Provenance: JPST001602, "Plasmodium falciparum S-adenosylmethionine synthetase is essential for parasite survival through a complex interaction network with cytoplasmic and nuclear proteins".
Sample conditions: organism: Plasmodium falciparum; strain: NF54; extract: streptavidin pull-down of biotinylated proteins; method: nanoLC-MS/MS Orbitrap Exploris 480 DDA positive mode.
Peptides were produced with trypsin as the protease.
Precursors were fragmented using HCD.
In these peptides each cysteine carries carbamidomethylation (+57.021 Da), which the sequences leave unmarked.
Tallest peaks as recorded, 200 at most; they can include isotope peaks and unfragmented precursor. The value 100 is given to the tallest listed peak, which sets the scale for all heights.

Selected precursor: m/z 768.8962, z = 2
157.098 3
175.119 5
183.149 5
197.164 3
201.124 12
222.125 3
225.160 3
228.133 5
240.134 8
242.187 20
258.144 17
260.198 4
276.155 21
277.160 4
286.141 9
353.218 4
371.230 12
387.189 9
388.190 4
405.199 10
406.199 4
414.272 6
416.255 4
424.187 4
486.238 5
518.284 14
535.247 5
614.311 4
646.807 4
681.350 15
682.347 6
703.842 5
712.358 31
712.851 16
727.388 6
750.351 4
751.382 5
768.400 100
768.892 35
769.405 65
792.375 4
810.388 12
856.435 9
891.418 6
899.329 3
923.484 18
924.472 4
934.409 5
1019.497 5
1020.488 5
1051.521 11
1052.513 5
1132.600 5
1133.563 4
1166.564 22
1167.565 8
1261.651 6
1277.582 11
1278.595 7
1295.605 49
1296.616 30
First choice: LKEDQLEYLEEK - 99%
Calculated mass: 1535.7719 Da | Mass error: +3.9 ppm | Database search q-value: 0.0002 | Specificity: one end was not made by the enzyme
Matched peaks: 225.160: b2-NH3 | 242.187: b2 | 258.144: y2-H2O | 276.155: y2 | 277.160: y2 isotope | 353.218: b3-H2O | 371.230: b3 | 387.189: y3-H2O | 388.190: internal-LEY-H2O | 405.199: y3 | 406.199: internal-LEY | 518.284: y4 | 614.311: b5 | 681.350: y5 | 682.347: y5 isotope | 703.842: y11-NH3^2 | 712.358: y11^2 | 727.388: b6 | 768.892: p^2 | 792.375: y6-H2O | 810.388: y6 | 856.435: b7 | 923.484: y7 | 1019.497: b8 | 1051.521: y8 | 1132.600: b9 | 1166.564: y9 | 1167.565: y9 isotope | 1261.651: b10 | 1277.582: y10-H2O | 1278.595: y10-H2O isotope | 1295.605: y10 | 1296.616: y10 isotope